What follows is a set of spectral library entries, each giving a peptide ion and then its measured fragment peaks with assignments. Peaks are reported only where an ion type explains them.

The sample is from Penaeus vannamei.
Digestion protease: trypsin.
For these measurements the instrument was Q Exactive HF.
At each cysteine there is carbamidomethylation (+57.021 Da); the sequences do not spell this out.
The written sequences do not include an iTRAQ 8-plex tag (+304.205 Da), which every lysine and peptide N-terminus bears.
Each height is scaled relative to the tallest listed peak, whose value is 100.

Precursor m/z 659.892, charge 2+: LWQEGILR
102.055 = 35 (Imm-E), 159.091 = 19 (Imm-W), 175.119 = 100 (y1), 271.176 = 21 (y2-17), 288.202 = 12 (y2), 390.299 = 14 (a1), 418.294 = 98 (b1), 458.308 = 35 (y4),
587.352 = 12 (y5), 604.371 = 30 (b2), 698.387 = 14 (y6-17), 715.409 = 25 (y6), 901.488 = 75 (y7), 918.496 = 16 (b5), 1031.581 = 11 (b6)
Match confidence: 99%

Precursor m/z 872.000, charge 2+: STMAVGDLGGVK
392.243 = 35 (b1), 451.317 = 100 (y1), 493.292 = 24 (b2), 606.322 = 25 (b3-18), 607.411 = 13 (y3), 624.333 = 40 (b3), 664.433 = 26 (y4), 695.370 = 67 (b4),
777.519 = 36 (y5), 794.438 = 43 (b5), 851.458 = 12 (b6), 863.000 = 14 (p-18^2), 949.564 = 34 (y7), 966.485 = 56 (b7), 1048.637 = 13 (y8), 1079.567 = 12 (b8),
1119.673 = 13 (y9), 1193.612 = 20 (b10), 1292.696 = 14 (b11)
Match confidence: 99%

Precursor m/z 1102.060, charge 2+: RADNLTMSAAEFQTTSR
112.087 = 4 (Imm-R-17), 158.092 = 7 (y1-17), 175.119 = 36 (y1), 245.124 = 9 (y2-17), 262.150 = 7 (y2), 363.198 = 4 (y3), 461.310 = 15 (b1), 464.247 = 6 (y4),
592.308 = 5 (y5), 597.315 = 7 (b8^2), 623.829 = 8 (b9-18^2), 630.349 = 15 (b3-17), 632.830 = 7 (b9^2), 647.375 = 79 (b3), 668.353 = 11 (b10^2), 732.877 = 15 (b11^2),
739.373 = 28 (y6), 744.395 = 7 (b4-17), 761.417 = 7 (b4), 806.409 = 6 (b12^2), 857.471 = 5 (b5-17), 870.441 = 6 (b13^2), 911.966 = 5 (b14-18^2), 939.453 = 5 (y8),
1010.499 = 5 (y9), 1093.053 = 36 (p-18^2), 1093.548 = 100 (p-17^2), 1097.526 = 7 (y10), 1106.583 = 5 (b7), 1228.558 = 7 (y11), 1236.664 = 4 (a9), 1264.651 = 5 (b9),
1329.610 = 7 (y12), 1335.706 = 5 (b10), 1442.705 = 5 (y13), 1464.733 = 17 (b11), 1539.731 = 5 (y14-17), 1556.738 = 33 (y14), 1742.800 = 8 (y16)
Match confidence: 99%

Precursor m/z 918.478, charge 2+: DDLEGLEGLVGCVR
175.119 = 67 (y1), 420.237 = 100 (b1), 491.236 = 22 (y4), 535.266 = 99 (b2), 648.353 = 25 (b3), 760.413 = 42 (y7), 777.393 = 29 (b4), 889.463 = 20 (y8),
909.971 = 18 (p-17^2), 1059.567 = 37 (y10), 1188.611 = 20 (y11), 1301.692 = 51 (y12), 1416.723 = 33 (y13)
Match confidence: 99%

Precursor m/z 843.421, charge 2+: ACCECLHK
110.072 = 51 (Imm-H), 305.210 = 36 (whole tag), 348.252 = 10 (a1), 376.247 = 93 (b1), 451.315 = 100 (y1), 508.280 = 10 (a2), 536.276 = 21 (b2), 588.375 = 63 (y2),
618.260 = 12 (b7^2), 668.315 = 12 (a3), 696.307 = 12 (b3), 701.457 = 11 (y3), 825.347 = 33 (b4), 861.494 = 14 (y4), 957.390 = 16 (a5), 985.380 = 49 (b5),
1070.468 = 21 (a6), 1098.465 = 51 (b6), 1150.557 = 12 (y6), 1207.530 = 21 (a7), 1235.527 = 34 (b7), 1310.589 = 30 (y7)
Match confidence: 99%